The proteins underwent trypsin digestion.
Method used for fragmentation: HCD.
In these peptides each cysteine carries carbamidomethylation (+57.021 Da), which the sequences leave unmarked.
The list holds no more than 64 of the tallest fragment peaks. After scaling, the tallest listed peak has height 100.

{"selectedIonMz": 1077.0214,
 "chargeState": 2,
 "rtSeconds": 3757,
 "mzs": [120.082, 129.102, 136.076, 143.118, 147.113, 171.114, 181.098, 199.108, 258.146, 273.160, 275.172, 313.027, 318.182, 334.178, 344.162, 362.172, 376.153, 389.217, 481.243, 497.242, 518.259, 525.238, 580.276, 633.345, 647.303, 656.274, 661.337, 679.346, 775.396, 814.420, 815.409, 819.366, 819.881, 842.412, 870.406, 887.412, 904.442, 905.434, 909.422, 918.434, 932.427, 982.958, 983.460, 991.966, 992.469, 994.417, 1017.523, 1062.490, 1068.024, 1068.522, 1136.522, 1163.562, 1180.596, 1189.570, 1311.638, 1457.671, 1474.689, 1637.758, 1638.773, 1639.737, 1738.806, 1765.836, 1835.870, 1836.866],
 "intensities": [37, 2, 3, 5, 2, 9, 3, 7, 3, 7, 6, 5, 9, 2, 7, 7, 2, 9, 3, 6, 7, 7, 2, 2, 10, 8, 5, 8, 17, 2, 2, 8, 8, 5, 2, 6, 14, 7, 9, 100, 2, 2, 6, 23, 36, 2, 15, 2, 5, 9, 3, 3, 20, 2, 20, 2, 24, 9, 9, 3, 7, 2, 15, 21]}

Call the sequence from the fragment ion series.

The 2+ precursor at m/z 1077.0214 corresponds to a neutral mass of 2152.028 Da.

Here is the y series, read from the C-terminus and starting from water plus a proton (19.018):
y1 147.113: +128.095 = K
y2 275.172: +128.059 = Q
y3 389.217: +114.045 = N
y4 518.259: +129.042 = E
y5 647.303: +129.044 = E
y6 775.396: +128.093 = K
y7 904.442: +129.046 = E
y8 1017.523: +113.081 = L/I
y9 1180.596: +163.073 = Y
y10 1311.638: +131.042 = M
y11 1474.689: +163.051 = Y
y12 1637.758: +163.069 = Y
y13 1738.806: +101.048 = T
y14 1835.870: +97.064 = P
From: last y ion; to: whole peptide (MH+); difference: 317.17 = an unread stretch

Reading from the N-terminal end, the b series starts at a proton (1.007):
b2 171.114: +170.107 = a gap that may be A + V, or G + L/I (this step gives no order)
b3 318.182: +147.068 = F
b ion 679.346: +361.164 = an unread stretch
b ion 842.412: +163.066 = Y
b ion 1136.522: +294.110 = a gap that may be F + M(+15.99), or M + Y (this step gives no order)

Partial sequence: (170.107 Da)FPTYYMYLEKEENQK. Mass does not tell L from I, so L stands for either.

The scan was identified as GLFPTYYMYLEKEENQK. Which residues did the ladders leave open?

170.107 = GL (calculated 170.106)
The peptide's calculated mass is 2152.019 Da.

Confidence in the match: firm
Interpreted peaks:
- y14^2, 918.43
- imm. F, 120.08
- y15^2 M+1, 992.47
- y11, 1474.69
- y15^2, 991.97
- y14 M+1, 1836.87
- y9, 1180.60
- y10, 1311.64
- y6, 775.40
- y8, 1017.52
- y14, 1835.87
- y7, 904.44
- y5, 647.30
- b3, 318.18
- prec-17^2, 1068.52
- y12 M+1, 1638.77
- y3, 389.22
- b2, 171.11
- y14-18^2, 909.42
- y12, 1637.76
- int(PTYYM), 656.27
- b6, 679.35
- int(PTY-18), 344.16
- int(PTYY), 525.24
- y4, 518.26
- int(PT), 199.11
- int(PTY), 362.17
- y13, 1738.81
- y7-17, 887.41
- y15-17^2, 983.46
- y2, 275.17
- b6-18, 661.34
- prec-18^2, 1068.02
- a2, 143.12
- b7, 842.41
- b9, 1136.52
- int(PT-18), 181.10
- y2-17, 258.15
- imm. Y, 136.08
- y9-17, 1163.56
- y15-18^2, 982.96
- y11-17, 1457.67
- y1, 147.11
- a7, 814.42
- y1-18, 129.10